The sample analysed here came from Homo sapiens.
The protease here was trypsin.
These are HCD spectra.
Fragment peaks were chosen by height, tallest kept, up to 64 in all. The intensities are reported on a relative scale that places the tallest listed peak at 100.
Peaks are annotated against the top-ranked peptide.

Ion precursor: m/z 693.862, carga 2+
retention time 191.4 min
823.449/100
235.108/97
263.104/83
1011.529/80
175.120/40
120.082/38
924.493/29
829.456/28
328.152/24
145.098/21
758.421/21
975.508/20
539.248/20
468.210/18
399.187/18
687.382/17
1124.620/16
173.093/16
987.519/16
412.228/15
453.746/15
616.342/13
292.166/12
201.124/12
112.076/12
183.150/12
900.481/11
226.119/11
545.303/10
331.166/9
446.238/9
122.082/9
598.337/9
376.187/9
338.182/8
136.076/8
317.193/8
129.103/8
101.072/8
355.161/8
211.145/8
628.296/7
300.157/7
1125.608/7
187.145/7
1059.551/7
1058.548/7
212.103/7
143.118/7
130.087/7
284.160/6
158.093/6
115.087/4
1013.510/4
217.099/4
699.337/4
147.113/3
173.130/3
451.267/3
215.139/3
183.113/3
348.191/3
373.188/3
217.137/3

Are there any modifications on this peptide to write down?
Yep: deamidation on N1.

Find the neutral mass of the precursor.
Subtract 1.00728 from the m/z and multiply the result by 2: 1385.709 Da.

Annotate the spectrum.
175.120: y1
338.182: y2
451.267: y3
598.337: y4
823.449: y6
412.228: y6 2+
924.493: y7
1011.529: y8
1124.620: y9
263.104: b2
376.187: b3
158.093: y1-NH3
453.746: y7-H2O 2+
235.108: a2
348.191: a3
173.130: LS-CO internal
183.113: LS-H2O internal
201.124: LS internal
226.119: PQ internal
373.188: PQF internal
101.072: immonium Q
120.082: immonium F
136.076: immonium Y

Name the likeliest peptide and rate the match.
N[Deamidated]FLSTPQFLYR (99%)

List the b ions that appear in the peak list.
b2 and b3.

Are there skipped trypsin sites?
The peptide contains none.